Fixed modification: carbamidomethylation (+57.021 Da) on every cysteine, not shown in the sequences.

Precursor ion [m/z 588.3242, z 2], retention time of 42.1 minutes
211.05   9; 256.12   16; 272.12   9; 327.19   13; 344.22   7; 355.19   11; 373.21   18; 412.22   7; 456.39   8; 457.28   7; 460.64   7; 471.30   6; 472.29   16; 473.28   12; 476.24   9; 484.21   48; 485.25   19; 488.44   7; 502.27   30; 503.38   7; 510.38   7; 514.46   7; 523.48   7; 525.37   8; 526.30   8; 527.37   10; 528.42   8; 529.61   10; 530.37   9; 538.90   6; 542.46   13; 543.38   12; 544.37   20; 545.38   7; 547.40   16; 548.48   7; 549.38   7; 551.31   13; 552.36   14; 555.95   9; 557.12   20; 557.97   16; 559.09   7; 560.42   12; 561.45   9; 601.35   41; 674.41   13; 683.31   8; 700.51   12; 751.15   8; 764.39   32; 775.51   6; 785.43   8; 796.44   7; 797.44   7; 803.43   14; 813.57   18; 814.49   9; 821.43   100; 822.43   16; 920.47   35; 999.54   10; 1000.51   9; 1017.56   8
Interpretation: VGVVGYVETPR
Posterior probability: 99%
Modified residues: none
Precursor mass error: -0.7 ppm
Matched intensity: 49%
Bond coverage: 9 of 10
Organism: Saccharomyces cerevisiae
Precursor neutral mass: 1174.634 Da
Peak annotations:
211.05   9 unknown; 256.12   16 b3; 272.12   9 y2; 327.19   13 a4; 344.22   7 unknown; 355.19   11 b4; 373.21   18 y3; 412.22   7 b5; 456.39   8 unknown; 457.28   7 unknown; 460.64   7 unknown; 471.30   6 unknown; 472.29   16 unknown; 473.28   12 unknown; 476.24   9 unknown; 484.21   48 y4-H2O; 485.25   19 unknown; 488.44   7 unknown; 502.27   30 y4; 503.38   7 y4+i; 510.38   7 y9²⁺; 514.46   7 unknown; 523.48   7 unknown; 525.37   8 unknown; 526.30   8 unknown; 527.37   10 unknown; 528.42   8 unknown; 529.61   10 unknown; 530.37   9 unknown; 538.90   6 y10²⁺; 542.46   13 unknown; 543.38   12 unknown; 544.37   20 unknown; 545.38   7 unknown; 547.40   16 unknown; 548.48   7 unknown; 549.38   7 unknown; 551.31   13 unknown; 552.36   14 unknown; 555.95   9 unknown; 557.12   20 unknown; 557.97   16 unknown; 559.09   7 unknown; 560.42   12 unknown; 561.45   9 unknown; 601.35   41 y5; 674.41   13 b7; 683.31   8 unknown; 700.51   12 unknown; 751.15   8 unknown; 764.39   32 y6; 775.51   6 a8; 785.43   8 b8-H2O; 796.44   7 unknown; 797.44   7 unknown; 803.43   14 b8; 813.57   18 unknown; 814.49   9 unknown; 821.43   100 y7; 822.43   16 y7+i; 920.47   35 y8; 999.54   10 unknown; 1000.51   9 unknown; 1017.56   8 unknown

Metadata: Species of origin: Saccharomyces cerevisiae. Cryogenic lysis, DSSO crosslinking, GFP-Trap pull-down with stringent urea washes, on-bead reduction, alkylation and trypsin digestion, desalting; nanoLC C18 reversed-phase on LTQ-Orbitrap Velos Pro, positive mode, DDA top-20 CID. The sample: material: cells; treatment: DSSO crosslinking 2.5 mM; extract: GFP-Trap pull-down. Protease: trypsin. Spectra from LTQ Orbitrap Velos, fragmentation method CID. MS2 resolution: low (0.5 m/z tolerance).